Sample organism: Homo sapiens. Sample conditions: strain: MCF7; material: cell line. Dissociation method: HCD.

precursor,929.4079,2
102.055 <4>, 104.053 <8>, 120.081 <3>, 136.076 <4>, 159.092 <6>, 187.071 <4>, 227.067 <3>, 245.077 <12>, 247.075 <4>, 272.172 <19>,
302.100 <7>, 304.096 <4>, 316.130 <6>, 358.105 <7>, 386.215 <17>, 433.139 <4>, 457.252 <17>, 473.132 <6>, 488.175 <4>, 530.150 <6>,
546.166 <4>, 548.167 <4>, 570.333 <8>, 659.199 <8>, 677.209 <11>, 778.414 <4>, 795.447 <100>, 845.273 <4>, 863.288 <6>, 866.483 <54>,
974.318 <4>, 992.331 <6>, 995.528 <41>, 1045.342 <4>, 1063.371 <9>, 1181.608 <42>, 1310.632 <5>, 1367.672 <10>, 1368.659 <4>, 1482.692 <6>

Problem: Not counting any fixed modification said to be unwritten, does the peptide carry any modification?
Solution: None.

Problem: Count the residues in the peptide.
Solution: 16 residues long.

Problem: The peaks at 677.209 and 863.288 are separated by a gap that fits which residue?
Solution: The distance between the peaks is 186.079, which fits the residue mass of tryptophan (W), 186.079.

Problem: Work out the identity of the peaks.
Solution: {"102.055": "a1", "104.053": "immonium M", "159.092": "immonium W", "187.071": "internal-GE", "227.067": "b2-H2O", "245.077": "b2", "247.075": "internal-DM", "272.172": "y2", "302.100": "internal-DGE", "304.096": "internal-MDG", "316.130": "internal-EW", "358.105": "b3-H2O", "386.215": "y3", "433.139": "internal-MDGE", "457.252": "y4", "473.132": "b4-H2O", "488.175": "internal-DGEW", "548.167": "b5", "570.333": "y5", "659.199": "b6-H2O", "677.209": "b6", "778.414": "y7-NH3", "795.447": "y7", "845.273": "b7-H2O", "863.288": "b7", "866.483": "y8", "974.318": "b8-H2O", "992.331": "b8", "995.528": "y9", "1063.371": "b9", "1181.608": "y10", "1367.672": "y12", "1482.692": "y13"}

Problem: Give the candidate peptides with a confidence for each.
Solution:
1) EDMDGEWEAPQIANPR (secure, 99%)

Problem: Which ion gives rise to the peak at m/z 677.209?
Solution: m/z 677.209 = b6; the first 6 residues (EDMDGE), charge 1+.

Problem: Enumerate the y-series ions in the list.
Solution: y2, y3, y4, y5, y7, y8, y9, y10, y12 and y13.

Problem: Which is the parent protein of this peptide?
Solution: Calnexin (CANX, P27824), residues 344 to 359.